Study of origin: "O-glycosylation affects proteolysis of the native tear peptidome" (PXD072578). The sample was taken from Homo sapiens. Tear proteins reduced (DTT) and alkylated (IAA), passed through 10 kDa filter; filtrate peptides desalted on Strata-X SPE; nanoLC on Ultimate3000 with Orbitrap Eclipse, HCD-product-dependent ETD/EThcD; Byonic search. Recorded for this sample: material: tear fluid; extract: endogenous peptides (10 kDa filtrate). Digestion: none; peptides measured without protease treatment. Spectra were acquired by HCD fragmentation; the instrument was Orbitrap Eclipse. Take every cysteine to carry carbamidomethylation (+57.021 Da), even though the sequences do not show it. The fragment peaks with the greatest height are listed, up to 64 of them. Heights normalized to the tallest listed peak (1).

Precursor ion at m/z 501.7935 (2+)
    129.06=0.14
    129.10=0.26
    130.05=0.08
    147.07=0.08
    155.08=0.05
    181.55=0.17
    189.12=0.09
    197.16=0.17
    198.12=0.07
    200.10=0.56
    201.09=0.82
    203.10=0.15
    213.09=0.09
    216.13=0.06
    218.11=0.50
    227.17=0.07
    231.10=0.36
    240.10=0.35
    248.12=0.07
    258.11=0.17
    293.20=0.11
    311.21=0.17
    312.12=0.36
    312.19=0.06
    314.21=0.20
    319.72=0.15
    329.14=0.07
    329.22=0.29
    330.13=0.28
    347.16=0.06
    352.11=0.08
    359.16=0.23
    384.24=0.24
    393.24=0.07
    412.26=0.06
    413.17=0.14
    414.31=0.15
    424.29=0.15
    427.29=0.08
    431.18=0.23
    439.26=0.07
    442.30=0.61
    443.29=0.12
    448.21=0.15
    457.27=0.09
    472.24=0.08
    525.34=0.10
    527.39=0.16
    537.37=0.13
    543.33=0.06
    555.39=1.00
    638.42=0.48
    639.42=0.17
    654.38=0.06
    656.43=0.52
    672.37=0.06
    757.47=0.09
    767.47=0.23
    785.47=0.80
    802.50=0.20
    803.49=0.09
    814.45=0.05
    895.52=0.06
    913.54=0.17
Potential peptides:
- KSILLTEQA 99%
PTMs: none
Monoisotopic mass: 1001.5757 Da
Precursor mass error: -3.3 ppm
Bonds covered: 7 of 8
Protein match: Extracellular glycoprotein lacritin (LACRT, Q9GZZ8)
Residues: 90-98
Taxon: Homo sapiens
Measured neutral mass: 1001.572 Da
Assigned peaks:
b2-H2O 198.12
y2-H2O 200.10
y2-NH3 201.09
internal-TE-CO 203.10
internal-TE-H2O 213.09
b2 216.13
y2 218.11
internal-IL 227.17
internal-TE 231.10
internal-EQ-H2O 240.10
internal-EQ 258.11
b3-H2O 311.21
b3-NH3 312.19
internal-SIL 314.21
b6-H2O^2 319.72
y3-H2O 329.14
b3 329.22
y3-NH3 330.13
y3 347.16
internal-TEQ 359.16
b7-H2O^2 384.24
b7^2 393.24
a4 414.31
b4-H2O 424.29
internal-SILL 427.29
y4-NH3 431.18
b4 442.30
y4 448.21
b8^2 457.27
internal-LTEQ 472.24
a5 527.39
b5-H2O 537.37
b5 555.39
b6-H2O 638.42
b6 656.43
b7-H2O 767.47
b7 785.47
b8-H2O 895.52
b8 913.54